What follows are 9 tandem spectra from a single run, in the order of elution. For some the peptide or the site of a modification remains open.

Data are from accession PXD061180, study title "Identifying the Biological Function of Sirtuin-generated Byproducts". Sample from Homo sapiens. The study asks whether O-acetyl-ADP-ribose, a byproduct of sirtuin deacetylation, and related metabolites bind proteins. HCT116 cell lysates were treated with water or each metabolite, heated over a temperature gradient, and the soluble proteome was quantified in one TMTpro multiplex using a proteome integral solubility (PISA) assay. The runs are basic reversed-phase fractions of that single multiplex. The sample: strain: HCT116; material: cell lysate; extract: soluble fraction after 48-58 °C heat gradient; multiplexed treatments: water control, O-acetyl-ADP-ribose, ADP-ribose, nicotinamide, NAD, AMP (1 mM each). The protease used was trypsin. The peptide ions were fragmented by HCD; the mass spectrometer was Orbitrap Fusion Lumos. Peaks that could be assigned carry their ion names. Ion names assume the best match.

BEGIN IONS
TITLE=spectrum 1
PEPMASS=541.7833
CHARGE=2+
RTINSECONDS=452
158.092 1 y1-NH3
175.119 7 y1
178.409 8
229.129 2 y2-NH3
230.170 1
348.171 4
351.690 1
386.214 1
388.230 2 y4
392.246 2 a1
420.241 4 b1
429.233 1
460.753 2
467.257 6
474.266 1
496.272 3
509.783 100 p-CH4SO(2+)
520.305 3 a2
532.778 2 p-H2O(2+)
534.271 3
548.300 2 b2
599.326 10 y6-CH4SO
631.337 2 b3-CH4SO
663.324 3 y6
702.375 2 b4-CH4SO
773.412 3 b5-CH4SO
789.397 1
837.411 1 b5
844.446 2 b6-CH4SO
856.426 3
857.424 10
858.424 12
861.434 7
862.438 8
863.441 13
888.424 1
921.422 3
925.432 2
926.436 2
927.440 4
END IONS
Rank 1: [+304.2071]-DQM[+15.9949]AAAR, fairly confident
Share of listed intensity explained: 59%
Backbone bonds with an ion: 5 of 6
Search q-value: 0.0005
Protein: Catenin alpha-1 (CTNNA1, P35221)
Protein positions: 205-211
Observed mass: 1081.552 Da

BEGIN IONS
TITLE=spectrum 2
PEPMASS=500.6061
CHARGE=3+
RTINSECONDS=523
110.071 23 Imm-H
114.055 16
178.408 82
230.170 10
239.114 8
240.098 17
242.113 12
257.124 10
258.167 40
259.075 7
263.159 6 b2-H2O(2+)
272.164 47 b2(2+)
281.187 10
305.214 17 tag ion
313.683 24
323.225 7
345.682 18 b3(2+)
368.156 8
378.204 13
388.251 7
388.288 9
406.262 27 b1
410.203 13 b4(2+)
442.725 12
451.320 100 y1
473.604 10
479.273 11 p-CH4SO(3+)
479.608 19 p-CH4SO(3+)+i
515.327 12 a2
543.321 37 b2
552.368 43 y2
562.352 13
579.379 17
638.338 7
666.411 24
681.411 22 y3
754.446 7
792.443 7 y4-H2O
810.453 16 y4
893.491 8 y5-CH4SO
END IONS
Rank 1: [+304.2071]-THM[+15.9949]EETK[+304.2071], confident
Share of listed intensity explained: 54%
Backbone bonds with an ion: 6 of 6
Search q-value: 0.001
Protein: Zinc finger protein 277 (ZNF277, Q9NRM2)
Protein positions: 374-380
Observed mass: 1498.796 Da

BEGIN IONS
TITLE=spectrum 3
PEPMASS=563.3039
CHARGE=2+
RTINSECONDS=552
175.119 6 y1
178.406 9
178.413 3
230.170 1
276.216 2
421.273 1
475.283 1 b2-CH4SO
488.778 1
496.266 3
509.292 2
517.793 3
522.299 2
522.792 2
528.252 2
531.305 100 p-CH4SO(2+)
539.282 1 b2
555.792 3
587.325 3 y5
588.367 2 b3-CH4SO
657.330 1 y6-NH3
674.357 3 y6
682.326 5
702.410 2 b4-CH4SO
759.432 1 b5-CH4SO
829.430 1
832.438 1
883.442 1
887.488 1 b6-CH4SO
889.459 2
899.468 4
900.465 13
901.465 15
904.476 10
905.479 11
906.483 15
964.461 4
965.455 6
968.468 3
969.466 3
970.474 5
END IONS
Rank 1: [+304.2071]-M[+15.9949]SLNGQR, fairly confident
Share of listed intensity explained: 48%
Backbone bonds with an ion: 3 of 6
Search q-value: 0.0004
Protein: Insulin-like growth factor-binding protein 2 (IGFBP2, P18065)
Protein positions: 274-280
Observed mass: 1124.593 Da

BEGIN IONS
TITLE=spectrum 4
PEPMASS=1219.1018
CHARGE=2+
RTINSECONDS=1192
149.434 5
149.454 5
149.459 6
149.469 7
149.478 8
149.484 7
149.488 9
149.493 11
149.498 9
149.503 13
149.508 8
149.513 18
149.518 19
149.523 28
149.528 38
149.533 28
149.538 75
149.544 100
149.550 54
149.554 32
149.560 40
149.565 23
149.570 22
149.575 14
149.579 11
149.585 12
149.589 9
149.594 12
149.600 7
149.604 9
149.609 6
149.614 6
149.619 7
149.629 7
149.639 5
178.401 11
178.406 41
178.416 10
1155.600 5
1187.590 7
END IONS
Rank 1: [+304.2071]-QDAFQGQEAAVM[+15.9949]M[+15.9949]DQK[+304.2071], tentative
Observed mass: 2436.189 Da

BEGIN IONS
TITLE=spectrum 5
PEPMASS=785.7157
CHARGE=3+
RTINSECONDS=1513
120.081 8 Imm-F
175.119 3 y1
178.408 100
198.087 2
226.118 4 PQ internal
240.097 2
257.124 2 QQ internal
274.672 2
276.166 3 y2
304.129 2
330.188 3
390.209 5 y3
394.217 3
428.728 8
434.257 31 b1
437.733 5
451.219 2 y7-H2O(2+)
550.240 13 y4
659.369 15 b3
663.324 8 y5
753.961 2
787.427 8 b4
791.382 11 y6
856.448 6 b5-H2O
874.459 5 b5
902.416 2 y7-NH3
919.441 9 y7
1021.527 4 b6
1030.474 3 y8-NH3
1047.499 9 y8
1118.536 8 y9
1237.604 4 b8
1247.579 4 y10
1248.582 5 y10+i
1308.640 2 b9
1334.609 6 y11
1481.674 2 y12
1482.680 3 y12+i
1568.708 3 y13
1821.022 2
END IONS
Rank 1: [+304.2071]-EPQQSFSEAQQQLC[+57.0215]NTR, confident
Share of listed intensity explained: 59%
Backbone bonds with an ion: 15 of 16
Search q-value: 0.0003
Protein: Golgin subfamily B member 1 (GOLGB1, Q14789)
Protein positions: 3131-3147
Observed mass: 2354.125 Da

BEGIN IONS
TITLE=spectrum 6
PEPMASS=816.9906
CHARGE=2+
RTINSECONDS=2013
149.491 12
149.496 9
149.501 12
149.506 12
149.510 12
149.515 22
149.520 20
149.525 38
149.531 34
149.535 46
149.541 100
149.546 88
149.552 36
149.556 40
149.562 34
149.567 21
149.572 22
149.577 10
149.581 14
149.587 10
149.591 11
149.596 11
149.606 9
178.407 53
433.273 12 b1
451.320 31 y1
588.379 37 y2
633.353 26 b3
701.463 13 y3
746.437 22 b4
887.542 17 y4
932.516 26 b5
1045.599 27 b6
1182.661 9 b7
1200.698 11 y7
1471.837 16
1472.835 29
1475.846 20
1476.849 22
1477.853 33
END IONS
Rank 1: [+304.2071]-QAEIWLHK[+304.2071], confident
Share of listed intensity explained: 23%
Backbone bonds with an ion: 6 of 7
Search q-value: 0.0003
Protein: Elongation factor Ts, mitochondrial (TSFM, P43897)
Protein positions: 77-84
Observed mass: 1631.967 Da

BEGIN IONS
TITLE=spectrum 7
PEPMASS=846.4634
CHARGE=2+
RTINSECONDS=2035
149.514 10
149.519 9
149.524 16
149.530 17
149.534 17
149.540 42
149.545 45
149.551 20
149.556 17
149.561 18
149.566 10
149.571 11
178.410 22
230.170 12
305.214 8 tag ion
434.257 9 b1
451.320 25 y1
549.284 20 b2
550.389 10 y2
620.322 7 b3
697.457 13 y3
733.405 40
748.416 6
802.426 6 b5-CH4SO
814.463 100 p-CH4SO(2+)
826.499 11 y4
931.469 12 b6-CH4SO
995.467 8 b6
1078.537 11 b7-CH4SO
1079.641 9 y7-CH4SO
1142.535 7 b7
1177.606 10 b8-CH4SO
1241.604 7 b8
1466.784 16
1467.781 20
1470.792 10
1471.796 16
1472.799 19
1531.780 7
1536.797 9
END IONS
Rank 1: [+304.2071]-EDAM[+15.9949]VEFVK[+304.2071], confident
Share of listed intensity explained: 40%
Backbone bonds with an ion: 7 of 8
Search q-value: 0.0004
Protein: Golgi resident protein GCP60 (ACBD3, Q9H3P7)
Protein positions: 155-163
Observed mass: 1690.912 Da

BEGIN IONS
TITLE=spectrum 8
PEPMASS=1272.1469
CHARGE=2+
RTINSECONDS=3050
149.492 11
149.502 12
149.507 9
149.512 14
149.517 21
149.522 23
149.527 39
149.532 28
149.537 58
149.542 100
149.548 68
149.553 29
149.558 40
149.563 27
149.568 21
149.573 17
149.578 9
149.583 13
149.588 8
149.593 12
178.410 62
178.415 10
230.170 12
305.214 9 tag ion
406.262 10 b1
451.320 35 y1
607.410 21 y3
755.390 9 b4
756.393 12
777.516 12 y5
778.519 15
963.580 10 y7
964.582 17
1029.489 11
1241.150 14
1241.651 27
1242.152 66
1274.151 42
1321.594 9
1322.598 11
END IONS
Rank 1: [+304.2071]-TGYESGEYEM[+15.9949]LGEGLGVK[+304.2071], fairly confident
Share of listed intensity explained: 11%
Backbone bonds with an ion: 6 of 17
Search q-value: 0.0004
Protein: Dynactin subunit 2 (DCTN2, Q13561)
Protein positions: 79-96
Observed mass: 2542.279 Da

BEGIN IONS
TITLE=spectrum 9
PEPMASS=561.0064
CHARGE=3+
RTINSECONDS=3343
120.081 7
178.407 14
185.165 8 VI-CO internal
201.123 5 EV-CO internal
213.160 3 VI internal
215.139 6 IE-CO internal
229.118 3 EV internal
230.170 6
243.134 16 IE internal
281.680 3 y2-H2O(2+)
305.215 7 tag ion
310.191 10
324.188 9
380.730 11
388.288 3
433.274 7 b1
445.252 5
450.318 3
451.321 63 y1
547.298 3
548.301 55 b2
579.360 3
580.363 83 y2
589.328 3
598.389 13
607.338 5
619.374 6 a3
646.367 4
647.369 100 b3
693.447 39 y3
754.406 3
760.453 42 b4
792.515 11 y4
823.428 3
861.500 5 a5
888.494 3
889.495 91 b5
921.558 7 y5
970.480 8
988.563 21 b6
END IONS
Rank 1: [+304.2071]-QDVIEVIEK[+304.2071], confident
Share of listed intensity explained: 84%
Backbone bonds with an ion: 8 of 8
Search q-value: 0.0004
Protein: DNA-directed RNA polymerase II subunit RPB1 (POLR2A, P24928)
Protein positions: 711-719
Observed mass: 1679.997 Da